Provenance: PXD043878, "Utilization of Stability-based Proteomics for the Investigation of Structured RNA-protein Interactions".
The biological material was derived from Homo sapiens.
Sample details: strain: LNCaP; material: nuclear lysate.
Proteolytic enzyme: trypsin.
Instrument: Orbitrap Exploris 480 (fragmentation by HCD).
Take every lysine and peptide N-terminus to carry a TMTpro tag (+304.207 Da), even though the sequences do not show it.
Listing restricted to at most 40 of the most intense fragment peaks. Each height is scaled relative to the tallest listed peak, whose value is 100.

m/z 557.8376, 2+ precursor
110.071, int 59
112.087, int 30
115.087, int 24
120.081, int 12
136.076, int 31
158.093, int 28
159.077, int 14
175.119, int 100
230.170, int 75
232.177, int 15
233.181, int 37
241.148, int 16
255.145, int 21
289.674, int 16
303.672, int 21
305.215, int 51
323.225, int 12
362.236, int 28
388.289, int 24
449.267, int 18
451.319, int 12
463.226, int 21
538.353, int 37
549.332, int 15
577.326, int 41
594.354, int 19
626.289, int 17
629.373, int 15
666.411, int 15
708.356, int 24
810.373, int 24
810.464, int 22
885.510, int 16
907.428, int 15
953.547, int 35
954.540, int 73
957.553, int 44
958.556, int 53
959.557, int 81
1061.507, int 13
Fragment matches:
175.119  y(1)
538.353  y(4)
666.411  y(5)
362.236  b(1)
449.267  b(2)
577.326  b(3)
158.093  y(1)-NH3
549.332  p-NH3^2
110.071  imm H
112.087  imm R-NH3
305.215  tag ion
Suggested sequence: GSQHLIR
Posterior probability: 95%
Mods: only the fixed ones | Molecular formula: C42[13C]7H84N14[15N]2O13 | Calculated monoisotopic mass: 1113.6579 Da | Error: +2.4 ppm | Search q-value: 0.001 | Source protein: DNA replication complex GINS protein SLD5 (GINS4, Q9BRT9) | Protein's organism: Homo sapiens | Measured neutral mass: 1113.661 Da